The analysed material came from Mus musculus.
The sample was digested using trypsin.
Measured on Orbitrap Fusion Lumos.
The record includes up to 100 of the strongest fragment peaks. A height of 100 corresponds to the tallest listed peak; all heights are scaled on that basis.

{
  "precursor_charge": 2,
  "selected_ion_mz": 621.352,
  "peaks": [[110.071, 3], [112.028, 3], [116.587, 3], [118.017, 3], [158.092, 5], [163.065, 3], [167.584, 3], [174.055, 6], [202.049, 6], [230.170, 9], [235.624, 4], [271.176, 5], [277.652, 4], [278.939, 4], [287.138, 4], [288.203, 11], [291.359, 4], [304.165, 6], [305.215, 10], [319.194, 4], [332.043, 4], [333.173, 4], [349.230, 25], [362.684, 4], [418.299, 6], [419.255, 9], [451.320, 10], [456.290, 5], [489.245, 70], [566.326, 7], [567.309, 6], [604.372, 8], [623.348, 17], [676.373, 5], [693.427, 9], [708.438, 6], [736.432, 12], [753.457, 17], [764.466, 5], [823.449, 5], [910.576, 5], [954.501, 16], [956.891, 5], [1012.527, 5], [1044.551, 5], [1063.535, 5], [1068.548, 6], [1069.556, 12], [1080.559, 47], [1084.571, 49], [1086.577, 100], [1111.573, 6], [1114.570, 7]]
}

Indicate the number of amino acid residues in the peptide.
7 amino acid residues.

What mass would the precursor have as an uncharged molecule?
The expression (m/z − 1.00728) × 2 evaluates to 1240.689 Da.

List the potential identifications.
(+304.21)-NFGIW(+31.99)LR (90%)

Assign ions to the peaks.
y1-NH3 (158.092), y2-NH3 (271.176), y2 (288.203), intact tag (305.215), b1 (419.255), y3-NH3 (489.245), b2 (566.326), b3 (623.348), y5 (676.373), a4 (708.438), b4 (736.432), y6 (823.449), b5 (954.501)